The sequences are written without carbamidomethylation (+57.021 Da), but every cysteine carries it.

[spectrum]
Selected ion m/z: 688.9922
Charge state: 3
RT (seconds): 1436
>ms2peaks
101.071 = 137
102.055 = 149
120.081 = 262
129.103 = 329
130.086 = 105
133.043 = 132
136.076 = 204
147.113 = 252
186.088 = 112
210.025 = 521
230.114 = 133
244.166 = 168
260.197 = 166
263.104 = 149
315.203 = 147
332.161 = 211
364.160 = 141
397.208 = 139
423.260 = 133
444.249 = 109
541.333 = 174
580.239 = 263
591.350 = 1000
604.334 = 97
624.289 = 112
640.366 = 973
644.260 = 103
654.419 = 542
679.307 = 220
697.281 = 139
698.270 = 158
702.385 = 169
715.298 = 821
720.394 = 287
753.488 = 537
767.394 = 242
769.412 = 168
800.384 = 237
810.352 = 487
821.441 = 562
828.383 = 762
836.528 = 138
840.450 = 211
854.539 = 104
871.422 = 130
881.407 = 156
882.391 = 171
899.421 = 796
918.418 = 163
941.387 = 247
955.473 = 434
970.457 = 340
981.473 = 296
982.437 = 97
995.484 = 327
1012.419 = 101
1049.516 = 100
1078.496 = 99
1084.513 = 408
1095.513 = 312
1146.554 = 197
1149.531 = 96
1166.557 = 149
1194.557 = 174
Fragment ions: y1 +K (147.11); y2 +I (260.20); y3 +Y (423.26); y5 +PA (591.35); y6 +E (720.39); y7 +T (821.44); y8 +C (981.47); y9 +N (1095.51); y10 +A (1166.56); b5 (644.26); b6 +A (715.30); b7 +L (828.38); b8 +A (899.42); b9 +A (970.46); y1-H2O (129.10); y1-NH3 (130.09); y6-H2O (702.39); y9-NH3 (1078.50); y10-NH3 (1149.53); b6-H2O (697.28); b6-NH3 (698.27); b8-H2O (881.41); b8-NH3 (882.39); a1 (101.07); a7 (800.38); a8 (871.42); int. AN (186.09); int. PAY (332.16); immonium E (102.06); immonium F (120.08); immonium C(cam) (133.04); immonium Y (136.08)
Peptide: QAHFCALAANCTEPAYIK
Probability correct: 0.99
Modifications: only the fixed ones
Formula: C90H137N25O27S2
Backbone bonds with an ion: 12 of 17
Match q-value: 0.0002
Protein match: 40S ribosomal protein S12 (ACA1_151230, L8H0P3)
Position in protein: 63-80
Protein's organism: Acanthamoeba castellanii
Stretches of unproven order: Q1-C5, P14-A15
Likely co-fragmented peptide: KLVEAIVTQEDAEPVEAPK, charge 3, m/z 689.37; its peaks: y2 (244.17); y3 (315.20); b5 (541.33); y6 (640.37); b6 (654.42); b7 (753.49); y7 (769.41); y8 (840.45); b8 (854.54); y9 (955.47); y10 (1084.51)

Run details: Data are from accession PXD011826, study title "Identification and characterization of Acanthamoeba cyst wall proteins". Species sampled: Acanthamoeba castellanii str. Neff. Sample conditions: strain: Neff; material: purified mature cyst walls. Proteolysis: trypsin.